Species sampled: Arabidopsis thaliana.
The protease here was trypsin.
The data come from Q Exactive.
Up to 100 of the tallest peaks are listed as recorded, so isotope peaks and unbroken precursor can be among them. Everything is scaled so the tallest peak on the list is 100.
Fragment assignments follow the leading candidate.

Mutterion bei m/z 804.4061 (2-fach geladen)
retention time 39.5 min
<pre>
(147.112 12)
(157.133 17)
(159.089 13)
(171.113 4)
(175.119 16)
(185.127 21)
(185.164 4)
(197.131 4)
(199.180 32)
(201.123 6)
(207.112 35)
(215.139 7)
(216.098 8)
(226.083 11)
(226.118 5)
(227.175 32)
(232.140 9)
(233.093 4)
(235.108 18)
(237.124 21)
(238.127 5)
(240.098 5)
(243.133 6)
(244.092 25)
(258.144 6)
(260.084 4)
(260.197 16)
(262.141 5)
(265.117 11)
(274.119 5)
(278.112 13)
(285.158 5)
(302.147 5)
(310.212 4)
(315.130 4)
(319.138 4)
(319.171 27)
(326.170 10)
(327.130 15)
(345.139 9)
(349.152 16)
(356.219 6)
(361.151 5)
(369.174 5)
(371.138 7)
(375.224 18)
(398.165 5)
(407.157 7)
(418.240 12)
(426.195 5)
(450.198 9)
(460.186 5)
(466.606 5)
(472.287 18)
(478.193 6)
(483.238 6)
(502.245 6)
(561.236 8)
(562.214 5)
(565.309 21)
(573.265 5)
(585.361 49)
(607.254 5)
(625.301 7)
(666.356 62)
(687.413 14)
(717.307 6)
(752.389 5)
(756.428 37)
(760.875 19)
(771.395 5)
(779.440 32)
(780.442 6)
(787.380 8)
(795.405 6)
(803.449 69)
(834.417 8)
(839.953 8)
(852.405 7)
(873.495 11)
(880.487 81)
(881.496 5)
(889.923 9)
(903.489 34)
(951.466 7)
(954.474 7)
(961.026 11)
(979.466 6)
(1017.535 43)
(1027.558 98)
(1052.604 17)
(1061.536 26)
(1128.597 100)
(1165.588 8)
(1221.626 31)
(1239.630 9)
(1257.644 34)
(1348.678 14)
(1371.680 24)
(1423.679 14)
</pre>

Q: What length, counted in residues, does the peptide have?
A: 15 residues in total.

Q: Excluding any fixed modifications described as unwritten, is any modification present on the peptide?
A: No, none.

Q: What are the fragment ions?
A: 147.11 (y_1) | 157.13 (a_2) | 185.13 (b_2) | 260.20 (y_2) | 319.14 (int(GFN)) | 326.17 (int(PID)) | 369.17 (b_4-H2O) | 375.22 (y_3) | 407.16 (int(SDGF)) | 426.20 (b_5-H2O) | 573.27 (b_6-H2O) | 585.36 (y_5) | 756.43 (y_7) | 795.41 (prec-H2O²⁺) | 903.49 (y_8) | 1017.54 (y_9) | 1221.63 (y_11) | 1423.68 (y_13)

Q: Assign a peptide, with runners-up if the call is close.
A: LASDGFNFGNPIDLK [very high, 99%]
Probable second peptide in the scan: AYNETFTLTFVSGR, 2+, precursor 803.40. Ions: 175.12 (y_1) | 232.14 (y_2) | 235.11 (b_2) | 319.17 (y_3) | 349.15 (b_3) | 418.24 (y_4) | 478.19 (b_4) | 565.31 (y_5) | 666.36 (y_6) | 779.44 (y_7) | 880.49 (y_8) | 1027.56 (y_9) | 1128.60 (y_10) | 1257.64 (y_11) | 1371.68 (y_12)